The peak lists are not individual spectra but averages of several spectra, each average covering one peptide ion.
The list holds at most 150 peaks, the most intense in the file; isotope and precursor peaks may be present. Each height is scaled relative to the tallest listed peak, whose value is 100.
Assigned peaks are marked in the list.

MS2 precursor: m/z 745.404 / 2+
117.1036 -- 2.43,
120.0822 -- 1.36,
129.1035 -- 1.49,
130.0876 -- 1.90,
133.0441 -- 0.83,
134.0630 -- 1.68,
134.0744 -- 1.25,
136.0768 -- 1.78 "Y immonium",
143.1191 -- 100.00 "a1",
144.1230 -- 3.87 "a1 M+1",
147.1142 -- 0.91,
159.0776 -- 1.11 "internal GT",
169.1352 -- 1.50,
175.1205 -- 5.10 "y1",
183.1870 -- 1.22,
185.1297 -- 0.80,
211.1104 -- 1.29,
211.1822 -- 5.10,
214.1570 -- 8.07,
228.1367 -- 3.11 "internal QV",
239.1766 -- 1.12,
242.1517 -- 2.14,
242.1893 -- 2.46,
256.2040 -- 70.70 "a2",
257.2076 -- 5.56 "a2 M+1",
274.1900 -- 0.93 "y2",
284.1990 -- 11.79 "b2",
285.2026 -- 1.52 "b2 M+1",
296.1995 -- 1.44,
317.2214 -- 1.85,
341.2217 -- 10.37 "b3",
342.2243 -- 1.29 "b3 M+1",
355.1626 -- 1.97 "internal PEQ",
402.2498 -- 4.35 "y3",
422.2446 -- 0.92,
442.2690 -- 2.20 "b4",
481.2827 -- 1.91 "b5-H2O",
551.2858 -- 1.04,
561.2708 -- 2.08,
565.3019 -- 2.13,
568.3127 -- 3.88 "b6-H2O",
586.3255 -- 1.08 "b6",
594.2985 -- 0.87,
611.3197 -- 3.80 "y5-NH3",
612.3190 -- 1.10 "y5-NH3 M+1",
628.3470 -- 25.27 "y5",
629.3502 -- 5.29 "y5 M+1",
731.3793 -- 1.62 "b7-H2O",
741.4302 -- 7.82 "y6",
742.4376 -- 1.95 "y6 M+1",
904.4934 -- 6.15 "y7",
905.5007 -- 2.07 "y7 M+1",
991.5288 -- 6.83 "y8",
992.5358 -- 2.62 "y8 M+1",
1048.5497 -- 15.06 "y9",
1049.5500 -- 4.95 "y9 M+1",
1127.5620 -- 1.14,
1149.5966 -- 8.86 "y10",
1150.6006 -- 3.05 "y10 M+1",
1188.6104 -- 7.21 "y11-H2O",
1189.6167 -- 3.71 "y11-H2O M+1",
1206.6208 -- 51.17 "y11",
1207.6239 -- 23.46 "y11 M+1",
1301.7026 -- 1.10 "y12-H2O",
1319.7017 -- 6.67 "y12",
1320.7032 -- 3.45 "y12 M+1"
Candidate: (cam)-IIGTGSYLPEQVR
Est. probability: 99%
Not ruled out: nothing close
PTMs: carbamidomethylation on the N-terminus | Formula: C66H108N18O21 | Stretches of unproven order: P9-E10

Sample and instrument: The sample was obtained from Escherichia coli. Fragmentation | HCD.